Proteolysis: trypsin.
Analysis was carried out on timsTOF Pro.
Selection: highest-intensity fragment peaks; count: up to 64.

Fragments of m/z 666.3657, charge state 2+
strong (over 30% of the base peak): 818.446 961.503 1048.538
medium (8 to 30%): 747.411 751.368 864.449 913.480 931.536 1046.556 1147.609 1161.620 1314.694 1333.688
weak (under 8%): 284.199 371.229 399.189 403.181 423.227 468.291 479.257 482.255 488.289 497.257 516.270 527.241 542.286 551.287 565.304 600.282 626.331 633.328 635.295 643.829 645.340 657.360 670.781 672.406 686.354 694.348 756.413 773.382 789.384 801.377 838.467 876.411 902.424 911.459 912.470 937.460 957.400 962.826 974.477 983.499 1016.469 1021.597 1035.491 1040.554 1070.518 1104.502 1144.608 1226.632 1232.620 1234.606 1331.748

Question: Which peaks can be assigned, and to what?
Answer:
| m/z | ion |
|---|---|
| 423.227 | y3+ +FEK |
| 694.348 | y6+ +AAE |
| 751.368 | y7+ +G |
| 864.449 | y8+ +L |
| 961.503 | y9+ +P |
| 1048.538 | y10+ +S |
| 1161.620 | y11+ +L |
| 284.199 | b3+ +VAL |
| 371.229 | b4+ +S |
| 468.291 | b5+ +P |
| 1144.608 | y11-NH3+ |
| 657.360 | p-H2O++ |

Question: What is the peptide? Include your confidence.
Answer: VALSPLGAAEFEK (confidence 99%)